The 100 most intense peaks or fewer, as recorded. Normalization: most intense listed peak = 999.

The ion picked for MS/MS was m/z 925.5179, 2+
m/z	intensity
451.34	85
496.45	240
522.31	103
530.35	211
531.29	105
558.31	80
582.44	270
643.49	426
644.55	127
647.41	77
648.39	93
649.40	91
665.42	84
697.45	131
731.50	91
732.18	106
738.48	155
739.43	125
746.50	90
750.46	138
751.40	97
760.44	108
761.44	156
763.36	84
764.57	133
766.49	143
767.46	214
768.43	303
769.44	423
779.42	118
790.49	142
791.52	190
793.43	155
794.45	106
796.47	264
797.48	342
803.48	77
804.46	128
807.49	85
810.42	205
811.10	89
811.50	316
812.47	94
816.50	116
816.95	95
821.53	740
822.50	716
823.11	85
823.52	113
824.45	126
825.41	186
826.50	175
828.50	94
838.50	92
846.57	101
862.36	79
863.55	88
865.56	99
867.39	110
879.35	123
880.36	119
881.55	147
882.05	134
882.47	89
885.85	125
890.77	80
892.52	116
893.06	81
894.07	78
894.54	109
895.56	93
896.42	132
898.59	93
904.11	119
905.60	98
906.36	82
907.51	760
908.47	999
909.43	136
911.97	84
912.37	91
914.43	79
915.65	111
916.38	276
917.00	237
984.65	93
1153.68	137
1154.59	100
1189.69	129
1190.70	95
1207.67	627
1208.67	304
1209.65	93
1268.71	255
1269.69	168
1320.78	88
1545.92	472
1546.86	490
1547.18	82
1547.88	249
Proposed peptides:
* [+304.2054]-PGALPANLDDMK[+304.2054] [99%]
Modified residues: an iTRAQ 8-plex tag on the N-terminus and an iTRAQ 8-plex tag on K12
Precursor error: -0.9 ppm
Share of listed intensity explained: 30%
Bonds covered: 7 of 11
Protein: Myocardin-related transcription factor A (Mrtfa, Q8K4J6)
Position in protein: 378-389
Taxon: Mus musculus
Precursor neutral mass: 1849.021 Da
Order not fixed by the main ion series: P1-A3, P5-A6, N7-L8
Fragment annotation:
y5-NH3 or b7-NH3	908.47
b7-H2O or y5-H2O	907.51
y8	1207.67
b4	643.49
b6	811.50
y8 isotope	1208.67
y2	582.44
b10	1268.71
b3	530.35
b10 isotope	1269.69
b9	1153.68
y3	697.45
y8-H2O	1189.69
b4 isotope	644.55
b9 isotope	1154.59
y8-H2O isotope	1190.70
y4	812.47
y9	1320.78
y1	451.34

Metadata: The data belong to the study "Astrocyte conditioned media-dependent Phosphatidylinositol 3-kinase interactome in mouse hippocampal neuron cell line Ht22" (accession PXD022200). The sample was taken from Mus musculus. Digestion of the proteins employed trypsin. Instrument: Orbitrap Fusion; fragmentation: CID. Fragment masses are of low resolution, good to about 0.5 m/z.